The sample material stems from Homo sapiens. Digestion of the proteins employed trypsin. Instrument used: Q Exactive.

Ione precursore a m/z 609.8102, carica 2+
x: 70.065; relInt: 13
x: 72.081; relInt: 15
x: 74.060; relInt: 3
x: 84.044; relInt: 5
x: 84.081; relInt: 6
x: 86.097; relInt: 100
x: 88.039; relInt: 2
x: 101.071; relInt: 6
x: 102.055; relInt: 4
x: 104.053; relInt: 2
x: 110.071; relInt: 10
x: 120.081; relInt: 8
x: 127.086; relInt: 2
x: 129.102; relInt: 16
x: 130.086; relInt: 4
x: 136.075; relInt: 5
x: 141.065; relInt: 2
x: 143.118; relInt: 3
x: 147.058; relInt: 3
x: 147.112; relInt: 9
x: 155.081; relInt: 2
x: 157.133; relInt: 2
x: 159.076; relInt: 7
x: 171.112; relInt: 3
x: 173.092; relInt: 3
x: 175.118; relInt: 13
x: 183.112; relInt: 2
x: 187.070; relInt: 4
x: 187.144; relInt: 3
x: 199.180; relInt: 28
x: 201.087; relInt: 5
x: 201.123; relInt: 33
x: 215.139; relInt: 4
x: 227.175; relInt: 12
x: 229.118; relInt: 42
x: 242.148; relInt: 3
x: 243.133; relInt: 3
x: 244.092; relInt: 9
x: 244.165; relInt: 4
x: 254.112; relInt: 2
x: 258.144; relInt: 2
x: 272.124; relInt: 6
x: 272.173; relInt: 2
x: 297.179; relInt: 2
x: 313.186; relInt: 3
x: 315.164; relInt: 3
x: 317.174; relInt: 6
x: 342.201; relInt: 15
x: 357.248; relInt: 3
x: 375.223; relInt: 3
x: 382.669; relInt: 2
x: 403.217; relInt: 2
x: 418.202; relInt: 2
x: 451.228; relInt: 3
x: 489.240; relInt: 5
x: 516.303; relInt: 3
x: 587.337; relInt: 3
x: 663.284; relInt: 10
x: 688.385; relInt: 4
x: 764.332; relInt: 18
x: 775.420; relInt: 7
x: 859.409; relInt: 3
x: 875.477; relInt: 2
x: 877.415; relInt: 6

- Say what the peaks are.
  175.12 (y1+), 418.20 (y3+), 489.24 (y4+), 663.28 (y5+), 764.33 (y6+), 382.67 (y6++), 877.42 (y7+), 229.12 (b2+), 342.20 (b3+), 859.41 (y7-H2O+), 88.04 (a1+), 201.12 (a2+), 187.14 (internal LT-CO), 199.18 (internal LL-CO), 215.14 (internal LT), 227.18 (internal LL), 244.09 (internal QD), 74.06 (T immonium), 84.04 (Q-NH3 immonium), 86.10 (L/I immonium), 101.07 (Q immonium)

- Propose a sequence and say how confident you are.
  {"DLLLTC[Propionamide]AQDR": "99%"}